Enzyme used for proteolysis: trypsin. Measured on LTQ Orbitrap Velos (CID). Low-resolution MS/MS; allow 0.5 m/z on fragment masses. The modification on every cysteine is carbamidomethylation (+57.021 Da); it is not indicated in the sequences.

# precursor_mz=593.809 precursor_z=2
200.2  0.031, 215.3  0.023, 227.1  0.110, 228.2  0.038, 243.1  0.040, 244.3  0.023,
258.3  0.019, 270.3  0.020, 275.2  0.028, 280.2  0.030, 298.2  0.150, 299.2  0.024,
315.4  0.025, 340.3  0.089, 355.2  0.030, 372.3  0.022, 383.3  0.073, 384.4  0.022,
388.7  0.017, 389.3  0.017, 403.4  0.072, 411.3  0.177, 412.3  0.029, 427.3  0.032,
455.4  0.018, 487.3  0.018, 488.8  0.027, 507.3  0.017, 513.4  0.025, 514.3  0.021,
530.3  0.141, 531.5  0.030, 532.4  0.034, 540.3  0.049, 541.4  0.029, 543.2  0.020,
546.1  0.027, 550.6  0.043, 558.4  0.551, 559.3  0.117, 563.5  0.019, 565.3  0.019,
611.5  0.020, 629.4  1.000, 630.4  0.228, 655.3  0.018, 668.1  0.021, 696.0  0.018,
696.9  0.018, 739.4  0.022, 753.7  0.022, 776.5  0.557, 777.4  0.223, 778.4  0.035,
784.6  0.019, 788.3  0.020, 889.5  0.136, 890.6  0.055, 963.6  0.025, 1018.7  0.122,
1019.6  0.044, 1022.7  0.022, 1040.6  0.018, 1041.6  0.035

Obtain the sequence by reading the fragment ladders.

Taking the precursor at m/z 593.809 with its charge of 2+, we get a neutral mass of 1185.603 Da.

The y series is read from the C-terminus and starts from water plus a proton (19.018):
y2 275.2: +256.2 = a gap consistent with K/Q + K/Q
y 403.4: +128.2 = perhaps K/Q, or A + G (order unknown)
y 532.4: +129.0 = E
y 629.4: +97.0 = P
y 776.5: +147.1 = F
y 889.5: +113.0 = L/I
y 1018.7: +129.2 = E
Delta (MH+ - last y): 167.9 = perhaps A + P (order unknown)

b ions in order from the N-terminus, measured from a proton (1.007):
b 298.2: +297.2 = perhaps C(+57.02) + H (order unknown)
b 411.3: +113.1 = L/I
b 558.4: +147.1 = F
b 1040.6: +482.2 = unidentified residues
Last b ion to whole peptide (MH+, less water): 128.0 = K/Q

b 1040.6 plus y 275.2 differs from the neutral mass plus two protons by 128.2 = K/Q

Partial sequence: {167.9}ELFPE{128.2}(K/Q)(K/Q). Any L could be I.

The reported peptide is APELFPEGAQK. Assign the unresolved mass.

167.9 = AP (calculated 168.090)
128.2 = GA (calculated 128.059)
Total: 1185.603 Da calculated, 1185.603 Da from the precursor.

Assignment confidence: 99%
Annotation: 270.3 -> a3; 275.2 -> y2; 280.2 -> b3-18; 298.2 -> b3; 315.4 -> y6^2; 383.3 -> a4; 403.4 -> y4; 411.3 -> b4; 412.3 -> b4 M+1; 532.4 -> y5; 540.3 -> b5-18; 558.4 -> b5; 559.3 -> b5 M+1; 611.5 -> y6-18; 629.4 -> y6; 630.4 -> y6 M+1; 776.5 -> y7; 777.4 -> y7 M+1; 889.5 -> y8; 890.6 -> y8 M+1; 1018.7 -> y9; 1019.6 -> y9 M+1; 1022.7 -> b10-18; 1040.6 -> b10